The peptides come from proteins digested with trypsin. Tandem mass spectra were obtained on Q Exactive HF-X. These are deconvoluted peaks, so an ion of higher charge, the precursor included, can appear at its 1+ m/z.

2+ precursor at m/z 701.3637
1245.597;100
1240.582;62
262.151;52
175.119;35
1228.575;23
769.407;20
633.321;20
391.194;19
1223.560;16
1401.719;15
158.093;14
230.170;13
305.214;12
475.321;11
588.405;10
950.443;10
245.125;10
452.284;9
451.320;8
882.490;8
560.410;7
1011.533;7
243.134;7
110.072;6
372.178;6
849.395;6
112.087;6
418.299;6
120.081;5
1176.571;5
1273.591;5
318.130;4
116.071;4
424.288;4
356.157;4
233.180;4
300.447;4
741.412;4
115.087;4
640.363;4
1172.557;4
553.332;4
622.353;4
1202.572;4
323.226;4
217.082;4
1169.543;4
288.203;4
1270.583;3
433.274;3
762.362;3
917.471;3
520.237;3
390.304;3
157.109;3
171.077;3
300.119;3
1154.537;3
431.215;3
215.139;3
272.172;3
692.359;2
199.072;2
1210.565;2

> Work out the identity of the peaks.
| m/z | ion |
|---|---|
| 112.09 | Imm-R-NH3 |
| 120.08 | Imm-F |
| 157.11 | y1-H2O |
| 158.09 | y1-NH3 |
| 175.12 | y1 |
| 245.13 | y2-NH3 |
| 262.15 | y2 |
| 300.12 | internal-TSE-H2O |
| 305.21 | whole tag |
| 318.13 | internal-TSE |
| 372.18 | internal-ELE |
| 391.19 | y3 |
| 424.29 | a1 |
| 431.22 | internal-TSEL |
| 452.28 | b1 |
| 520.24 | y4 |
| 553.33 | b2 |
| 622.35 | b3-H2O |
| 633.32 | y5 |
| 640.36 | b3 |
| 692.36 | precursor-H2O 2+ |
| 741.41 | a4 |
| 762.36 | y6 |
| 769.41 | b4 |
| 849.40 | y7 |
| 882.49 | b5 |
| 950.44 | y8 |
| 1011.53 | b6 |
| 1401.72 | precursor |

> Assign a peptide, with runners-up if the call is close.
* (tmtpro)-FTSELEESR | 0.99

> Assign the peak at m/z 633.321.
m/z 633.321 = y5; the last 5 residues (LEESR), charge 1+.